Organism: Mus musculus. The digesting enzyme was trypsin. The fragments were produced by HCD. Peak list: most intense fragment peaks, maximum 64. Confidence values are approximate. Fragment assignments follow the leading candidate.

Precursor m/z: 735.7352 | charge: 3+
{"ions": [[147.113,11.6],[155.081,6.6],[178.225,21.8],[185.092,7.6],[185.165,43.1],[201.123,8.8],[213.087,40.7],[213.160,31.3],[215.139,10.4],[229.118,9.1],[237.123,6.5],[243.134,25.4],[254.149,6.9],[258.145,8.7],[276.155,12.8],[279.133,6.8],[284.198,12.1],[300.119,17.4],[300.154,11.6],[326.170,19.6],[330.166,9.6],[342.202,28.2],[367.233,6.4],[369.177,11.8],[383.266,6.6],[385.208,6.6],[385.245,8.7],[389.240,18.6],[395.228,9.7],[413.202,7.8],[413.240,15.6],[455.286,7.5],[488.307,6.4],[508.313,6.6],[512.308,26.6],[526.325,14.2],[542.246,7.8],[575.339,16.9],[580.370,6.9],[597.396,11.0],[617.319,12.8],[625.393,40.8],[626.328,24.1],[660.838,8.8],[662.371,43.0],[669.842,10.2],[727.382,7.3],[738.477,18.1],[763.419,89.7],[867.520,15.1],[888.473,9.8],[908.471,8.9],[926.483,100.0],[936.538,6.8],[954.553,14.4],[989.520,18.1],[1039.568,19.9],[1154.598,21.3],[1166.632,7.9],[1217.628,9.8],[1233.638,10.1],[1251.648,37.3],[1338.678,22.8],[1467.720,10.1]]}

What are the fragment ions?
- y1, 147.113
- int SP, 185.092
- a2, 185.165
- int DI-CO, 201.123
- int PD, 213.087
- b2, 213.160
- int IE-CO, 215.139
- int DI, 229.118
- int IE, 243.134
- y2-H2O, 258.145
- y2, 276.155
- int LGL, 284.198
- int SPD, 300.119
- int ELG, 300.154
- int PDI, 326.170
- int LES, 330.166
- b3, 342.202
- y3, 389.240
- int SPDI, 413.202
- int IELG, 413.240
- b4, 455.286
- y4, 488.307
- b5, 512.308
- y5, 575.339
- a6, 597.396
- y11-H2O^2+, 617.319
- b6, 625.393
- y11^2+, 626.328
- y12-H2O^2+, 660.838
- y6, 662.371
- y12^2+, 669.842
- b7, 738.477
- y7, 763.419
- b8, 867.520
- y8-H2O, 908.471
- y8, 926.483
- b9-H2O, 936.538
- b9, 954.553
- y9, 1039.568
- y10, 1154.598
- b11, 1166.632
- y11-H2O, 1233.638
- y11, 1251.648
- y12, 1338.678
- y13, 1467.720

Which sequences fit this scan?
#1 VIELGLLESPDIYTSSVLEK (prob. 0.99)

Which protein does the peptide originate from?
Probable helicase senataxin (Setx, A2AKX3), residues 199 to 218.

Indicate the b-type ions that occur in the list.
b2, b3, b4, b5, b6, b7, b8, b9 and b11.

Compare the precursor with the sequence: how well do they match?
Theory gives m/z 735.7349; the error is then +0.4 ppm.

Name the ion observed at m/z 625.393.
m/z 625.393 represents b6, namely the first 6 residues (VIELGL), charge 1+.